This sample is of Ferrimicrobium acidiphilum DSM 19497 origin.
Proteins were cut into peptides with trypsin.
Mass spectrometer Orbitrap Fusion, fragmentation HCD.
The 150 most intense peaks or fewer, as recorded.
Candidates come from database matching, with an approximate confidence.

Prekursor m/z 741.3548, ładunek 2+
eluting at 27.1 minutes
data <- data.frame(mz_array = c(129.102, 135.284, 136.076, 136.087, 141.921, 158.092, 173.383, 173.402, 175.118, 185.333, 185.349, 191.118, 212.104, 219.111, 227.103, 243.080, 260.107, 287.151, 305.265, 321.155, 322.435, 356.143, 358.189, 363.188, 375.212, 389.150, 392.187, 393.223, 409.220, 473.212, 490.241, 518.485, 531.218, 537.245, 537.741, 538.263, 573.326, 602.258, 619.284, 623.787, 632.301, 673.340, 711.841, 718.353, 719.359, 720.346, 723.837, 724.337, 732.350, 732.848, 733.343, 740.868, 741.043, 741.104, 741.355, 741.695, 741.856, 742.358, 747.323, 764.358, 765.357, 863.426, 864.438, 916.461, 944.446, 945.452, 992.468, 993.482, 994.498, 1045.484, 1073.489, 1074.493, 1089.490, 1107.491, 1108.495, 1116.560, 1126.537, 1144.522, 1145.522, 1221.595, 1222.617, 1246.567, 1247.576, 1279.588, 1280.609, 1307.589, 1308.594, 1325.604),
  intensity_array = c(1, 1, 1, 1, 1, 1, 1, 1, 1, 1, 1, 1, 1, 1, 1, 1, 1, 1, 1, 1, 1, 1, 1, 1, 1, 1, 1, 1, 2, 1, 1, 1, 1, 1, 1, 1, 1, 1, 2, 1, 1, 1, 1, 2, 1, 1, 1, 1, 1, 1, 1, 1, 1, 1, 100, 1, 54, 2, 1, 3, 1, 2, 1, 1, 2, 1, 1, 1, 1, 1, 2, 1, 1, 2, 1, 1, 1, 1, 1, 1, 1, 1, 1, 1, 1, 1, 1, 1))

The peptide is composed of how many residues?
12 residues.

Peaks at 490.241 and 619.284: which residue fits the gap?
The observed gap, 129.043, agrees with the residue mass of glutamate (E), 129.043.

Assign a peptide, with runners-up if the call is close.
AFRDEVPEEAYR (firm)

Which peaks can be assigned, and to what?
Imm-Y 136.08, y1-17 158.09, y1 175.12, a2 191.12, b2 219.11, internal-PE 227.10, y2-17 321.16, internal-PEE 356.14, b3-17 358.19, b3 375.21, y3-17 392.19, y3 409.22, b4-17 473.21, b4 490.24, b9^2 537.25, y4 538.26, b5-17 602.26, b5 619.28, y10-17^2 623.79, y10^2 632.30, b6 718.35, b6 isotope 719.36, parent-18^2 732.35, parent-17^2 732.85, parent-17^2 isotope 733.34, parent^2 741.36, parent^2 isotope 741.86, parent^2 2nd isotope 742.36, y6-17 747.32, y6 764.36, y6 isotope 765.36, y7 863.43, b8 944.45, b8 isotope 945.45, y8 992.47, b9 1073.49, b9 isotope 1074.49, y9-18 1089.49, y9 1107.49, y9 isotope 1108.50, b10 1144.52, b10 isotope 1145.52, y10-17 1246.57, y10-17 isotope 1247.58, a11 1279.59, b11 1307.59, b11 isotope 1308.59

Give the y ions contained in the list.
y1, y3, y4, y6, y7, y8, y9 and y10.

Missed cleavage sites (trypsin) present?
Cleavage was missed after R3, for a total of 1.

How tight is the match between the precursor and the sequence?
The calculated value is m/z 741.3546, and the resulting error is +0.3 ppm.

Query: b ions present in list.
b2, b3, b4, b5, b6, b8, b9, b10 and b11.